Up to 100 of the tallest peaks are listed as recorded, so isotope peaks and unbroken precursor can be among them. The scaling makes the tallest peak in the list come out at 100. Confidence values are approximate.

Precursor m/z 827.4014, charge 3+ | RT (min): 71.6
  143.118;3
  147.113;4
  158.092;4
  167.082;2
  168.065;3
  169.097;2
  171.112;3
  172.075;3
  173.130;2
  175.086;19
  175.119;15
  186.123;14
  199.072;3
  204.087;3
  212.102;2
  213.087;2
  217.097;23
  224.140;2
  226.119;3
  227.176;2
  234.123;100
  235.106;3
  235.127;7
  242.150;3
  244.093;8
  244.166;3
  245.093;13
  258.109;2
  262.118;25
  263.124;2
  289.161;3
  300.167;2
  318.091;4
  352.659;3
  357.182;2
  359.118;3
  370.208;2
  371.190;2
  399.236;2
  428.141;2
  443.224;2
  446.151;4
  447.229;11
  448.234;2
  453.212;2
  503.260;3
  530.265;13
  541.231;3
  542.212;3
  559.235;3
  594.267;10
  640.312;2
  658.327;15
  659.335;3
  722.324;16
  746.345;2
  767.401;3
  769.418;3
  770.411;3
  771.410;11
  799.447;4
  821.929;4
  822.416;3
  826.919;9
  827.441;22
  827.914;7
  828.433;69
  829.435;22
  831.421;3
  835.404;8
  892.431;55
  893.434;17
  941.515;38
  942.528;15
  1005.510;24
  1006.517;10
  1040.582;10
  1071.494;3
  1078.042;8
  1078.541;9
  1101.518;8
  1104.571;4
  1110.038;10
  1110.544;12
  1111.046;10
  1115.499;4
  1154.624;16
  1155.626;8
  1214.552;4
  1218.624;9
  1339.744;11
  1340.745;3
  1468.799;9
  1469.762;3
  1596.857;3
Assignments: 143.12 (internal IG-CO) | 158.09 (y1-NH3) | 171.11 (internal IG) | 175.12 (y1) | 186.12 (internal GK) | 217.10 (internal FS-H2O) | 234.12 (a2) | 235.11 (internal FS) | 235.13 (a2 iso1) | 242.15 (internal QL) | 244.09 (internal DQ) | 245.09 (b2-NH3) | 258.11 (internal QE) | 262.12 (b2) | 263.12 (b2 iso1) | 289.16 (y2) | 300.17 (internal GKN) | 318.09 (internal SDD) | 352.66 (y6-H2O++) | 359.12 (internal DDQ) | 370.21 (internal QLQ) | 371.19 (internal LQE) | 399.24 (internal GKNV) | 443.22 (internal QEGK) | 446.15 (internal SDDQ) | 447.23 (y4) | 448.23 (y4 iso1) | 503.26 (y9++) | 530.27 (y5-CH4SO) | 594.27 (y5) | 658.33 (y6-CH4SO) | 659.34 (y6-CH4SO iso1) | 722.32 (y6) | 771.41 (y7-CH4SO) | 822.42 (y15-NH3++) | 828.43 (y8-CH4SO) | 829.44 (y8-CH4SO iso1) | 835.40 (y7) | 892.43 (y8) | 893.43 (y8 iso1) | 941.52 (y9-CH4SO) | 1005.51 (y9) | 1006.52 (y9 iso1) | 1040.58 (y10-CH4SO) | 1078.04 (y20-CH4SO++) | 1078.54 (y20-CH4SO++ iso1) | 1101.52 (y20-NH3++) | 1104.57 (y10) | 1110.04 (y20++) | 1110.54 (y20++ iso1) | 1111.05 (y20++ iso2) | 1154.62 (y11-CH4SO) | 1155.63 (y11-CH4SO iso1) | 1218.62 (y11) | 1339.74 (y13-CH4SO) | 1340.75 (y13-CH4SO iso1)
Match: NFSDDQLQEGKNVIGLQM[Oxidation]GTNR
ID confidence: 0.99
Modified residues: oxidation on M18
Calculated monoisotopic mass: 2479.1762 Da
Precursor mass error: +2.5 ppm
Share of listed intensity explained: 80%
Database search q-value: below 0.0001
Source protein: Transgelin (TAGLN2, F6QXN5)
Residues: 181-202
Taxon: Equus caballus
Stretches of unproven order: N1-F2, S3-K11, G19-T20

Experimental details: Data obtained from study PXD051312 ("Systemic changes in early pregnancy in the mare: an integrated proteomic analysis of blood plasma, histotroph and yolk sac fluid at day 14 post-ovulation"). The analysed material came from Equus caballus. enzyme=trypsin. Method used for fragmentation: HCD.